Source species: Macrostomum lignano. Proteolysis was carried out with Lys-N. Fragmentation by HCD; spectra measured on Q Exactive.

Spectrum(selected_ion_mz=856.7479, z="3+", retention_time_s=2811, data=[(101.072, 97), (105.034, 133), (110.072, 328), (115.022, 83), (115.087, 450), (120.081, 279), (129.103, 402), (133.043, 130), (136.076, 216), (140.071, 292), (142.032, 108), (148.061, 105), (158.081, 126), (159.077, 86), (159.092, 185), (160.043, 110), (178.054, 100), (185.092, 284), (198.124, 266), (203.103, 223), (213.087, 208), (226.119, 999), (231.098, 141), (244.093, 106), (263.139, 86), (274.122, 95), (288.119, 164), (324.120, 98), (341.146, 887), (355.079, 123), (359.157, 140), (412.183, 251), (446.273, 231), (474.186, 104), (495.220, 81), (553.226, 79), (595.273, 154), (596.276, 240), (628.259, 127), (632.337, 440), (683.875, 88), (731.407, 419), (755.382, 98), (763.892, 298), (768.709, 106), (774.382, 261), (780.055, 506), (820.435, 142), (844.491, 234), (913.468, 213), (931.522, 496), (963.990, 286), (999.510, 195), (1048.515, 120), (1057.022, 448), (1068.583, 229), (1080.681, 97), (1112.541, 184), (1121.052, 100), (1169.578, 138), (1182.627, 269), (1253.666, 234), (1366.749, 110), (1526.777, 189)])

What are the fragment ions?
446.27 = y4 | 632.34 = y6 | 731.41 = y7 | 844.49 = y8 | 931.52 = y9 | 1068.58 = y10 | 1182.63 = y11 | 1253.67 = y12 | 1366.75 = y13 | 683.88 = y13^2+ | 1526.78 = y14 | 763.89 = y14^2+ | 820.44 = y15^2+ | 913.47 = y17^2+ | 963.99 = y18^2+ | 999.51 = y19^2+ | 1057.02 = y20^2+ | 1121.05 = y21^2+ | 1169.58 = y22^2+ | 780.06 = y22^3+ | 231.10 = b2 | 755.38 = y14-17^2+ | 1048.52 = y20-17^2+ | 1112.54 = y21-17^2+ | 213.09 = b2-18 | 553.23 = b5-18 | 203.10 = a2 | 159.08 = int SA | 198.12 = int PQ-28 | 226.12 = int PQ | 244.09 = int QD | 274.12 = int IC[Carbamidomethyl] | 288.12 = int DAT | 341.15 = int PQD | 359.16 = int ATDA | 412.18 = int PQDA | 628.26 = int PQDATD | 101.07 = imm(Q) | 110.07 = imm(H) | 133.04 = imm(C(cam))

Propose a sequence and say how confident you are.
ETPQDATDAIC[Carbamidomethyl]LANHSIVGESARL
ID confidence: 90%
Other candidates: none found